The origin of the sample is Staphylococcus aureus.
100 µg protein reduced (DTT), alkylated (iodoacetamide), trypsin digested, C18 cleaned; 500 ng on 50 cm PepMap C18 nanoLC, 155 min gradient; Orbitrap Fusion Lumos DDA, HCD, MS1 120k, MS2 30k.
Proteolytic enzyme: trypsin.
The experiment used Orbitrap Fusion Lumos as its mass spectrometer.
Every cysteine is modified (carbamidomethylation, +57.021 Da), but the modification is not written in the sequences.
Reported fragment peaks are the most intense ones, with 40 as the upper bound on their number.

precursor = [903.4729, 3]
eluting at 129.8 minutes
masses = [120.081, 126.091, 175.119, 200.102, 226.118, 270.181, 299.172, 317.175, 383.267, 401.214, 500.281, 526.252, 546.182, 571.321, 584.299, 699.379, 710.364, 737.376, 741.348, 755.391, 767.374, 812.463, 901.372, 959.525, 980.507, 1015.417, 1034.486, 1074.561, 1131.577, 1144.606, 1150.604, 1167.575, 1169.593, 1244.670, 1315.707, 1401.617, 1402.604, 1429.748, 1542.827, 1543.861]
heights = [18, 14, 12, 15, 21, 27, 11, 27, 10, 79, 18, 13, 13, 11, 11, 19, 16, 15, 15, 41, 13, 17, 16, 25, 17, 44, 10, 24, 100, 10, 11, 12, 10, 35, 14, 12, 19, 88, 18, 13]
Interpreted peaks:
imm(F): 120.081
imm(K(ac)-NH3): 126.091
y1: 175.119
QA internal: 200.102
QP internal: 226.118
b2: 270.181
INA internal: 299.172
b3: 383.267
y3: 401.214
y4: 500.281
y5: 571.321
y6: 699.379
PQWINA internal: 710.364
b6-H2O: 737.376
b6: 755.391
y7: 812.463
y8: 959.525
b8: 980.507
y9: 1074.561
y10: 1131.577
y11: 1244.670
y12: 1315.707
y13: 1429.748
y14: 1542.827
Leading candidate: VK[Acetyl]LEDQPQWINALGDFIQAVPER
Match confidence: low
Other possibilities: [Acetyl]-VKLEDQPQWINALGDFIQAVPER - very low
Positional isomers that this scan does not fully resolve.
Observed mass: 2707.397 Da